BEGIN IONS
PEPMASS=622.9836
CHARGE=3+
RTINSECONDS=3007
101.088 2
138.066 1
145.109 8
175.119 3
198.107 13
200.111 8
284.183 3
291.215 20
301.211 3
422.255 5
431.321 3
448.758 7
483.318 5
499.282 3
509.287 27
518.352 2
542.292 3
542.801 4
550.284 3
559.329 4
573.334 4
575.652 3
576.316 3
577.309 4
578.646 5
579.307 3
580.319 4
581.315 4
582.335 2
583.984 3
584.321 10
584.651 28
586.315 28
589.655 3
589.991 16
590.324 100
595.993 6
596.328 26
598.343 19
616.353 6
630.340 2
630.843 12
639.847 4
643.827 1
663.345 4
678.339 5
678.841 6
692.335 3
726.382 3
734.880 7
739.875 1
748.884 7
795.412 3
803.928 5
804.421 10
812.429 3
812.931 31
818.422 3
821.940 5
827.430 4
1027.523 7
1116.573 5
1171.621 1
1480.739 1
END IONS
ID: [iTRAQ4plex]-RLS[Phospho]DSSTK[iTRAQ4plex]DSMK[iTRAQ4plex]
Confidence in the match: moderate, 70%
Also possible: [iTRAQ4plex]-RLSDS[Phospho]STK[iTRAQ4plex]DSMK[iTRAQ4plex] - very low, 25%; [iTRAQ4plex]-RLSDSS[Phospho]TK[iTRAQ4plex]DSMK[iTRAQ4plex] - very low, 5%
Positional isomers that this scan does not fully resolve.
Identified fragments under the best match: {"145.109": "cleaved tag", "291.215": "y1", "301.211": "b1", "422.255": "y2", "448.758": "y5^2", "483.318": "b3-98", "499.282": "y6^2", "509.287": "y3", "542.801": "y7^2", "573.334": "b8-98^2", "577.309": "y8-18^2", "586.315": "y8^2", "590.324": "precursor-98^3", "598.343": "b4-98", "630.843": "b9-98^2", "643.827": "y9^2", "678.339": "y10-98^2", "678.841": "y10-98^2 isotope", "734.880": "y11-98^2", "739.875": "b11-98^2", "1171.621": "y8"}

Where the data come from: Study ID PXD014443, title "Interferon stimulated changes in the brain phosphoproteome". organism=Mus musculus. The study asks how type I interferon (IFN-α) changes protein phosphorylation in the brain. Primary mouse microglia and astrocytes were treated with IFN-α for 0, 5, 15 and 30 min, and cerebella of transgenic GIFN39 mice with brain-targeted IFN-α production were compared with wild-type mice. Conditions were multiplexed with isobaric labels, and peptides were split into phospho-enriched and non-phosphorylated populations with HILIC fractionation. Conditions of this sample: material: primary astrocytes; extract: singly phosphorylated peptides; fraction: 2. Proteins were digested with trypsin. Acquisition was done on Q Exactive.